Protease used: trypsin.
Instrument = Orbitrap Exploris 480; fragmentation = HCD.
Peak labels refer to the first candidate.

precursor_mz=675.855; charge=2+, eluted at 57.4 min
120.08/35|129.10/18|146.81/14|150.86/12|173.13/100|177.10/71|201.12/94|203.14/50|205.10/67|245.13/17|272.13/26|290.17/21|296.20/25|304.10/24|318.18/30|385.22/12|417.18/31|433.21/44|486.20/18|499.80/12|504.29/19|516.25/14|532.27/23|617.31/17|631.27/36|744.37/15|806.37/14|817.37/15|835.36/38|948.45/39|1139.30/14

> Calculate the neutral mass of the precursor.
The expression (m/z − 1.00728) × 2 evaluates to 1349.695 Da.

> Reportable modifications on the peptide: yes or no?
No, nothing to report.

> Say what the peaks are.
{"y2 +LA": 203.14, "y3 +S": 290.17, "b2 +GF": 205.10, "b3 +L": 318.18, "b4 +D": 433.21, "b5 +V": 532.27, "b8 +GDM": 835.36, "b9 +L": 948.45, "a2": 177.10, "internal-IS-CO": 173.13, "internal-IS": 201.12, "internal-ML": 245.13, "internal-DVG": 272.13, "internal-GDM": 304.10, "internal-GDML": 417.18, "immonium F": 120.08}

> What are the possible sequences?
GFLDVGDMLISLA (near certain)

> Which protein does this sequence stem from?
Pyruvate kinase (Celly_1256, F0RGQ5, Cellulophaga lytica), residues 445 to 457.